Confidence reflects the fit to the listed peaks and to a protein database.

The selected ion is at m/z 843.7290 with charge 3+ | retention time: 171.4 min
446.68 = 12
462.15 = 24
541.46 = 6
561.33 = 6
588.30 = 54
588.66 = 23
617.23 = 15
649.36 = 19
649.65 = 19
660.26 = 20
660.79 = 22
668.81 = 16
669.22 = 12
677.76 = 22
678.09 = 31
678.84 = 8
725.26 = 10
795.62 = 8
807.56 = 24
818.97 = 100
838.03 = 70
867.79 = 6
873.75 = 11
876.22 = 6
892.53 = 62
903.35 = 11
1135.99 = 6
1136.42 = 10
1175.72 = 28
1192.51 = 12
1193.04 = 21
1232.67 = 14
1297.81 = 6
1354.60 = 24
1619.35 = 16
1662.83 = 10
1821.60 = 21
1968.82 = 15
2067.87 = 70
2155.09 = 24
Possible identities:
- HETPFLDQLESGPWPSFVSDLK (0.99)
Modifications: none | Calculated monoisotopic mass: 2528.2224 Da | Error: -22.6 ppm | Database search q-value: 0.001 | Protein: DsrA: sulfite reductase, dissimilatory-type, subunit alpha (dsrA, K0ND70) | Precursor neutral mass: 2528.165 Da | Order not fixed by the main ion series: H1-L6, D7-L9, P13-W14, L21-K22
Peak labels: 446.68 -> y8++; 462.15 -> y4+; 541.46 -> b9++; 561.33 -> y5+; 588.30 -> y10++; 617.23 -> y11++; 649.36 -> b11++; 660.79 -> y12++; 668.81 -> b12-H2O++; 678.09 -> b12++; 725.26 -> b6+; 795.62 -> y7+; 818.97 -> b14++; 838.03 -> precursor-H2O+++; 867.79 -> b15++; 892.53 -> y8+; 903.35 -> y16++; 1135.99 -> b20++; 1175.72 -> y10+; 1192.51 -> b10-H2O+ or b21++; 1232.67 -> y11+; 1297.81 -> b11+; 1354.60 -> b12+; 1821.60 -> b16+; 1968.82 -> b17+; 2067.87 -> b18+; 2155.09 -> b19+

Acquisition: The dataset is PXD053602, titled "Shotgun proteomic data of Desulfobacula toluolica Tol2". The sample is from Desulfobacula toluolica Tol2. Enzymatic digestion was performed using trypsin. Instrument for these spectra: Bruker Daltonics amaZon series. Low-resolution MS/MS; allow 0.5 m/z on fragment masses.